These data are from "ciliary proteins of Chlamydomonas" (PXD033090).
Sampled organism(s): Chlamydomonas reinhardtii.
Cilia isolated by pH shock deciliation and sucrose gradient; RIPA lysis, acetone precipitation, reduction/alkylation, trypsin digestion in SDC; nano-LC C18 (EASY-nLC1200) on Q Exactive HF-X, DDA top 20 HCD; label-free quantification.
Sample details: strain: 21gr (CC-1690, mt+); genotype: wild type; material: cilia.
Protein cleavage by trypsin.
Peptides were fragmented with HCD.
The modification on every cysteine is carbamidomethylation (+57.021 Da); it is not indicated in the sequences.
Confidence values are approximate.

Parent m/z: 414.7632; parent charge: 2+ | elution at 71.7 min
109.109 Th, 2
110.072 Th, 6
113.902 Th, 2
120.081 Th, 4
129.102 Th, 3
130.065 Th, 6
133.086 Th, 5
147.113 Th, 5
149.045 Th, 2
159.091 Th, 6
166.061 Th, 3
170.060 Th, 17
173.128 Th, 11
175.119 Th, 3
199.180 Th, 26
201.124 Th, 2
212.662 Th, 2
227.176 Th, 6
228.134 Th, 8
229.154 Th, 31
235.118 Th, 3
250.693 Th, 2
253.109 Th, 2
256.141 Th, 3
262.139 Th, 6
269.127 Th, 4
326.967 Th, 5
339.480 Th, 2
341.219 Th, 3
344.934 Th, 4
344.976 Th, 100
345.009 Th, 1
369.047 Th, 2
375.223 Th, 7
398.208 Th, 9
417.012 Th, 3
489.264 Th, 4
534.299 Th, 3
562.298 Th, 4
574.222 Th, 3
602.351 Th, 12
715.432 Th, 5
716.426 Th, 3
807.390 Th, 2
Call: LLLNLDK
Reliability: 0.99
Competing matches: -
Modifications: none; Molecular formula: C38H69N9O11; Error: +0.2 ppm; Explained intensity: 23%; Backbone bonds with an ion: 6 of 6; Neutral mass: 827.512 Da; Stretches of unproven order: none
Assigned peaks: 147.113 y1+ | 262.139 y2+ | 375.223 y3+ | 489.264 y4+ | 602.351 y5+ | 715.432 y6+ | 227.176 b2+ | 129.102 y1-H2O+ | 199.180 a2+ | 341.219 internal LLN